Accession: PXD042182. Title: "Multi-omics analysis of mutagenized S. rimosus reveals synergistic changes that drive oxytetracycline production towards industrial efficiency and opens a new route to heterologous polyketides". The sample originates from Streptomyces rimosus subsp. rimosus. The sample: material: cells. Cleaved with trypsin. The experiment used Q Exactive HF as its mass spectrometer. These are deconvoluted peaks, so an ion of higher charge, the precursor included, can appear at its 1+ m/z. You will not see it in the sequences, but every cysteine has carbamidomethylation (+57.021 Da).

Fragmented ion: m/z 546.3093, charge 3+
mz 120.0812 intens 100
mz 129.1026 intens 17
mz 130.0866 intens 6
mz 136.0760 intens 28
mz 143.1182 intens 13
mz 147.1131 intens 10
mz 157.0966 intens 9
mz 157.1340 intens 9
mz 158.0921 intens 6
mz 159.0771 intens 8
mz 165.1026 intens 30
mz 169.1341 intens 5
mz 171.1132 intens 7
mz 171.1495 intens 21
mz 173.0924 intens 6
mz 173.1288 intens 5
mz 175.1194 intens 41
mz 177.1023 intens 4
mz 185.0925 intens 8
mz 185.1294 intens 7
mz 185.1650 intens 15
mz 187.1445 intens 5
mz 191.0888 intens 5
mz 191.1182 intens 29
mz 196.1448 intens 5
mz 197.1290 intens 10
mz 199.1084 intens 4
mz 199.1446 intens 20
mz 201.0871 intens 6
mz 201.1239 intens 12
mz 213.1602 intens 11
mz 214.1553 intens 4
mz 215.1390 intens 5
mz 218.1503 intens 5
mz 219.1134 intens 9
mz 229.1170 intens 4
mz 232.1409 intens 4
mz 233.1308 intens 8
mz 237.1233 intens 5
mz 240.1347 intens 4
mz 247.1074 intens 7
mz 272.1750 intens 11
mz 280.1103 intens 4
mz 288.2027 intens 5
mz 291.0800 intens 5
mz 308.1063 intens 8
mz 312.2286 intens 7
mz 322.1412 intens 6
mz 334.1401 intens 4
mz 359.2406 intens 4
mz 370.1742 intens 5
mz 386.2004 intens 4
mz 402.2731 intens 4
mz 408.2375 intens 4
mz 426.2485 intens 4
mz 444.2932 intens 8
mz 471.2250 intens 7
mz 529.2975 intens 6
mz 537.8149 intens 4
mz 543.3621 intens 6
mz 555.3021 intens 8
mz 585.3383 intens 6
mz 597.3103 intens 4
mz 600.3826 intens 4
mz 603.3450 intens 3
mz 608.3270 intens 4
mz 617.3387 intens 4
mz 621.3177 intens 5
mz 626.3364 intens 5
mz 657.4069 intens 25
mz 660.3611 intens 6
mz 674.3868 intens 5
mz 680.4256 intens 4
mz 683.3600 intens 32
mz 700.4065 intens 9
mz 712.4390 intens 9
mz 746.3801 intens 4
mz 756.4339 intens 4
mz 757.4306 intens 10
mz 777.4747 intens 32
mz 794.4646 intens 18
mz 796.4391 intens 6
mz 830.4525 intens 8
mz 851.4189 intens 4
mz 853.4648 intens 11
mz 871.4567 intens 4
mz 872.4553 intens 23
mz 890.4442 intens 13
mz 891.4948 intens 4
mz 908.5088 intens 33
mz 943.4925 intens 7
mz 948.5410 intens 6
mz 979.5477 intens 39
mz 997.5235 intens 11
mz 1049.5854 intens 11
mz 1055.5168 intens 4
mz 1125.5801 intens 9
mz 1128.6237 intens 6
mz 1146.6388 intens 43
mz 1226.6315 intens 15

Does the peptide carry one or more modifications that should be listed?
No, nothing to report.

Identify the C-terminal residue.
Arginine (R).

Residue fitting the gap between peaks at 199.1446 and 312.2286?
The two peaks differ by 113.0840; this matches leucine or isoleucine (L/I), residue mass 113.0841.

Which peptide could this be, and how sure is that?
VVIVTGAGSGIGAATAHR
Confidence in the match: firm, 99%

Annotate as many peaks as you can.
158.0921 y1-NH3, 171.1495 a2, 175.1194 y1, 199.1446 b2, 312.2286 b3, 555.3021 y5, 608.3270 y6-H2O, 626.3364 y6, 683.3600 y7, 796.4391 y8, 853.4648 y9, 997.5235 y11, 1125.5801 y13, 1226.6315 y14

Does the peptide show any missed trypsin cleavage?
None were missed.

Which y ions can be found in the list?
y1, y5, y6, y7, y8, y9, y11, y13 and y14.

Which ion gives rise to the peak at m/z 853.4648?
m/z 853.4648 is identified as y9, representing the last 9 residues (GIGAATAHR), charge 1+.